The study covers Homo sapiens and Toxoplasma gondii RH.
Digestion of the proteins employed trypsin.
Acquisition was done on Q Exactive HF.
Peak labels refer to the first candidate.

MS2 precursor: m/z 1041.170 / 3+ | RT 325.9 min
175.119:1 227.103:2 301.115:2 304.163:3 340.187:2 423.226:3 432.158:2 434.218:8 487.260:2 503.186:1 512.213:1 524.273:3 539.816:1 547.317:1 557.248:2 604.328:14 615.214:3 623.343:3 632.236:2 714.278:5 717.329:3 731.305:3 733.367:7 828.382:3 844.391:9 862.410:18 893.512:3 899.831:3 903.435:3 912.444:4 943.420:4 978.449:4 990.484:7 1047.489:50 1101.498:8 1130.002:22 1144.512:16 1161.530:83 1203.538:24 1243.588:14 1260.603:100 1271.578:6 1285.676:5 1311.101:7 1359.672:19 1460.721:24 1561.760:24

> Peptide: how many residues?
The peptide is 28 residues long.

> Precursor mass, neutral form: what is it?
3120.488 Da [(m/z − 1.00728) × 3].

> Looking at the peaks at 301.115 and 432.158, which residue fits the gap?
Peak-to-peak difference 131.043; matches methionine (M), residue mass 131.040.

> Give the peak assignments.
175.119 (y1) | 227.103 (PE internal) | 301.115 (b3) | 340.187 (PEL internal) | 432.158 (b4) | 434.218 (y3) | 487.260 (FPEL internal) | 604.328 (y5) | 615.214 (b6-17) | 632.236 (b6) | 714.278 (b7-17) | 731.305 (b7) | 733.367 (y6) | 844.391 (b8) | 862.410 (y7) | 1047.489 (y9) | 1144.512 (y10-17) | 1161.530 (y10) | 1203.538 (b11-18) | 1260.603 (y11) | 1359.672 (y12) | 1460.721 (y13) | 1561.760 (y14)

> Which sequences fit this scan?
  GNEMAEVLTEFPELTTVVNGQEEGIMQR 0.99